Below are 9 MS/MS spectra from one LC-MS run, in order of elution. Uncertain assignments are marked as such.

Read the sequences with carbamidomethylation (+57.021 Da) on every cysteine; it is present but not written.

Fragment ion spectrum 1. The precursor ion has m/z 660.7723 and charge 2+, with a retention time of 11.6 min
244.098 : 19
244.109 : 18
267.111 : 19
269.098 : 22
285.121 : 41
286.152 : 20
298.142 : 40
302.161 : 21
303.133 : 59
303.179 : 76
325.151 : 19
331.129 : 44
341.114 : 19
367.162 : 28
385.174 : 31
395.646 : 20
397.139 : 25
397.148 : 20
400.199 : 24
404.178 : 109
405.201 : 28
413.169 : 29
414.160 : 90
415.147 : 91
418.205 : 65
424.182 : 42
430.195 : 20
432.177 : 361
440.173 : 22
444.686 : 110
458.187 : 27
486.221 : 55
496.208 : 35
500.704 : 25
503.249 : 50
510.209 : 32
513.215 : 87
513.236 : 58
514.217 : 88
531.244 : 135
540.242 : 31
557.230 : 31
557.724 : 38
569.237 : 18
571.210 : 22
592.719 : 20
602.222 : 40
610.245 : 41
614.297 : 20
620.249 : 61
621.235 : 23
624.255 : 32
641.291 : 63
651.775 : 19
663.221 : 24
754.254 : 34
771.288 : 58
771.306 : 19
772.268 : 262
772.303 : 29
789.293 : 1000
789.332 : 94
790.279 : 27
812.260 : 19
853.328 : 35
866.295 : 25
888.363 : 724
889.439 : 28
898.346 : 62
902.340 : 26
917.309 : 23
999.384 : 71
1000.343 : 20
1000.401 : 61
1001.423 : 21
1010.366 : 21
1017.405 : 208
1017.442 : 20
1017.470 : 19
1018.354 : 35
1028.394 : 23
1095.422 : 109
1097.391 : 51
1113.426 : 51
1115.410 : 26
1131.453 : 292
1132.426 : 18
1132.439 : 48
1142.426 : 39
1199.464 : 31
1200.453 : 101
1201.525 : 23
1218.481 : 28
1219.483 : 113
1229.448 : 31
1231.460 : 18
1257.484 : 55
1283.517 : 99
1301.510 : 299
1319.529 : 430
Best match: no reliable match

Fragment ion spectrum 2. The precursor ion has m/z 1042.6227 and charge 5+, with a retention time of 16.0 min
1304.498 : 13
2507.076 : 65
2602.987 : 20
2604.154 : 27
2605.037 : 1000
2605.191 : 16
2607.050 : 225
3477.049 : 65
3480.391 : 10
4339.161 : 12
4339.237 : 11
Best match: unknown

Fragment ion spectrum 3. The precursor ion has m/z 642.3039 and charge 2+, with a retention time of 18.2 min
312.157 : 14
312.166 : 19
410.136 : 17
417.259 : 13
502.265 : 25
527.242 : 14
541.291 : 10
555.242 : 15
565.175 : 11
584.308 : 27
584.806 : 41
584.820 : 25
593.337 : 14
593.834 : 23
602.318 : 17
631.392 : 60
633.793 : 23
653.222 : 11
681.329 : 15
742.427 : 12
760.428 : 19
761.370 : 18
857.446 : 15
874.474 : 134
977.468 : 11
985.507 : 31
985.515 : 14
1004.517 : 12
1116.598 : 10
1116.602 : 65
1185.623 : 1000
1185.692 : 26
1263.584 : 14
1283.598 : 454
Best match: LS[Phospho]EVVGSGKDGR, probability 50%; ES[Phospho]LENKKNNK, probability 10%
Fragment assignments (best match): 1283.598: parent, 874.474: y9, 985.507: y10-H2O, 502.265: y10 2+, 633.793: parent-NH3 2+, 410.136: b3, 857.446: y9-NH3, 555.242: b11 2+, 312.157: b3-H3PO4

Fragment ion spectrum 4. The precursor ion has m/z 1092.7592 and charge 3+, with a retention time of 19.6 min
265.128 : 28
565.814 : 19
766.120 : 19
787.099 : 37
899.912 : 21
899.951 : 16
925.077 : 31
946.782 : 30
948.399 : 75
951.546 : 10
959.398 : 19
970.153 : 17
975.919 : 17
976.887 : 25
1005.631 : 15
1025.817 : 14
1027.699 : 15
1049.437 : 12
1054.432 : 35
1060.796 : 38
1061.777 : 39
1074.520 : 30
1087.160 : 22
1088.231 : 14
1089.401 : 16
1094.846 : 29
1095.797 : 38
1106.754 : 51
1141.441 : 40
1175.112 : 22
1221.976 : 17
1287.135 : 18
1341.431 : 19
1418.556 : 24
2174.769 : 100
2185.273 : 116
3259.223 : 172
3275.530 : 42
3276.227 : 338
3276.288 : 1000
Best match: not identified

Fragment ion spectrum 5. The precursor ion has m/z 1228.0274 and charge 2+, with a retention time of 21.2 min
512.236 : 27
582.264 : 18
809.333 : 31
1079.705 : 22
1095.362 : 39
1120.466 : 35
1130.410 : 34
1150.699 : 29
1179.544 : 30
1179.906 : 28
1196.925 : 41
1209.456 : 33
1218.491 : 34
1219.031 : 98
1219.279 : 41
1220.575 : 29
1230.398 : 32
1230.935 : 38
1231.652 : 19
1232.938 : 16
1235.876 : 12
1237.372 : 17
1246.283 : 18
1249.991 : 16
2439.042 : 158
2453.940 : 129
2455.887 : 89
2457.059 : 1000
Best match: no reliable match

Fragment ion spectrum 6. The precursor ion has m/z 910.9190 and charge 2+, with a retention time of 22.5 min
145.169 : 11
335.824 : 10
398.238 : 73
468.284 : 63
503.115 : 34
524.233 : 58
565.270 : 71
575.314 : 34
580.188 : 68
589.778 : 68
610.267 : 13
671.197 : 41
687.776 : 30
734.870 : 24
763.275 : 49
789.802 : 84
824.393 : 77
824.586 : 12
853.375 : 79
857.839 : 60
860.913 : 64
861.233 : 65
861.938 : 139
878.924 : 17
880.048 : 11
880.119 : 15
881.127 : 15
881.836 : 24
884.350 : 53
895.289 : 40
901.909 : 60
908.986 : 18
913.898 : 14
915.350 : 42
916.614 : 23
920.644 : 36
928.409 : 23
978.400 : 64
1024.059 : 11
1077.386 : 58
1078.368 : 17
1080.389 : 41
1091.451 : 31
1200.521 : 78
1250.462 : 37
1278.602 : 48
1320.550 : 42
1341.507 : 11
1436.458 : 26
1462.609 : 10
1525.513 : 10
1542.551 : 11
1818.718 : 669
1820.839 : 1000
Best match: no confident match

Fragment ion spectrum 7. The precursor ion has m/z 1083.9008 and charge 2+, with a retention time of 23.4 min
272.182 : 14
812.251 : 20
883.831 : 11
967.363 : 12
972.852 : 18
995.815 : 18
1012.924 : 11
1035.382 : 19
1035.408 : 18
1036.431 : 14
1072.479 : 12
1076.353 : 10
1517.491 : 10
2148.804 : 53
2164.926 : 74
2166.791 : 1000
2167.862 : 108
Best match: unassigned

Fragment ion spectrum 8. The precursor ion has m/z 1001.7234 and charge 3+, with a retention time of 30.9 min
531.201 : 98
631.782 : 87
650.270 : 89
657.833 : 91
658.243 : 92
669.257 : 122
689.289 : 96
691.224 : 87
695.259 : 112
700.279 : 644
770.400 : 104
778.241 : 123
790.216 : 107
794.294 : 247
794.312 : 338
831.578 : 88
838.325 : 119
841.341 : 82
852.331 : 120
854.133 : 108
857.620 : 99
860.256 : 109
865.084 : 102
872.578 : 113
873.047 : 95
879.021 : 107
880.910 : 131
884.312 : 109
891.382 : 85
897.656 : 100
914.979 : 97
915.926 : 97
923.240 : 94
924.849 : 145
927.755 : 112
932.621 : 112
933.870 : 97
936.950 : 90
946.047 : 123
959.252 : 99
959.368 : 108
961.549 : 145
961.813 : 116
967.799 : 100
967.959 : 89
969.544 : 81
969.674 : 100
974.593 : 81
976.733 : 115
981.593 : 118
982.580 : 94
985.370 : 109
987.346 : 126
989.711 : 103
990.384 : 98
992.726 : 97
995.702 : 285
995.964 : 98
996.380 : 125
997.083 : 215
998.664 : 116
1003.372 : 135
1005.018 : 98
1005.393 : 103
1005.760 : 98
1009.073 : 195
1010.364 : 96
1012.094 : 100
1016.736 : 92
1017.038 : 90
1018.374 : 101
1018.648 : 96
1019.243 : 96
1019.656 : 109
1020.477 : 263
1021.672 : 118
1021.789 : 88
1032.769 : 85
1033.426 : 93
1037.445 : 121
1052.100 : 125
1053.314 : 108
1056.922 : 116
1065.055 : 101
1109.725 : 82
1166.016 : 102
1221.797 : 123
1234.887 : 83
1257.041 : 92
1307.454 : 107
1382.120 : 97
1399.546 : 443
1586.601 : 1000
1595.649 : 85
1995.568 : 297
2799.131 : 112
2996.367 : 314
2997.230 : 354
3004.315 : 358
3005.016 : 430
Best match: not identified

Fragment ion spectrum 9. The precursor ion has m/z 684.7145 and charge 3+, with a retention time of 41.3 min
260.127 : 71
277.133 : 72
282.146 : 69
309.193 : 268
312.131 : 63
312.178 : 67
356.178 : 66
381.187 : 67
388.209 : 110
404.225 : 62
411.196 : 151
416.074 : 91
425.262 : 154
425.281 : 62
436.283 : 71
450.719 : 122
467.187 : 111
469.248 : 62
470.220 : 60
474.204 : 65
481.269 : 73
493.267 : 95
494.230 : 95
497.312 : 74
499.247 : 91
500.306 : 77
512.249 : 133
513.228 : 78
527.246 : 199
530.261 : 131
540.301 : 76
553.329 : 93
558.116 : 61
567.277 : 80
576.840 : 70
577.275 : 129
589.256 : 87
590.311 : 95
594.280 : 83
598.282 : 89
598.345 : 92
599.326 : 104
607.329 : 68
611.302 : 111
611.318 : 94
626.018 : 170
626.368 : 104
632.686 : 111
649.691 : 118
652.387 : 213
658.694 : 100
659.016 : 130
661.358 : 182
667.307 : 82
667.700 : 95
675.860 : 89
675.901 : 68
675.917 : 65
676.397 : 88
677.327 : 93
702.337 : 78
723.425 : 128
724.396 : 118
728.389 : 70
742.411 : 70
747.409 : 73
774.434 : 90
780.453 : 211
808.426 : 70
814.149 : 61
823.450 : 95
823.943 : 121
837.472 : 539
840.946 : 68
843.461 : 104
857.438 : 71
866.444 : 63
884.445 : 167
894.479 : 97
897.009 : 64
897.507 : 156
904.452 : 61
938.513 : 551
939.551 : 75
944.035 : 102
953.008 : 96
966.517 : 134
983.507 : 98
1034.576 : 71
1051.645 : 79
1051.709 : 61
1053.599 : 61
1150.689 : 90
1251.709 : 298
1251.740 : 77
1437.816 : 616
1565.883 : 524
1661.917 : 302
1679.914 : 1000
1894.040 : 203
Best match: EILEQLLEAIVVATNPSGR, probability 35%; QLALQQKGQQVIEEQRR, probability 10%
Fragment assignments (best match): 1679.914: y16-NH3, 1251.709: b11, 512.249: y5-H2O, 530.261: y5, 607.329: y12 2+, 897.009: y17-NH3 2+

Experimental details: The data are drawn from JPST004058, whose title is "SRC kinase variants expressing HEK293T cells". organism=Homo sapiens. Sample details: strain: HEK293T; material: cell lysate; extract: TiO2 phosphopeptide enrichment. Enzyme: trypsin.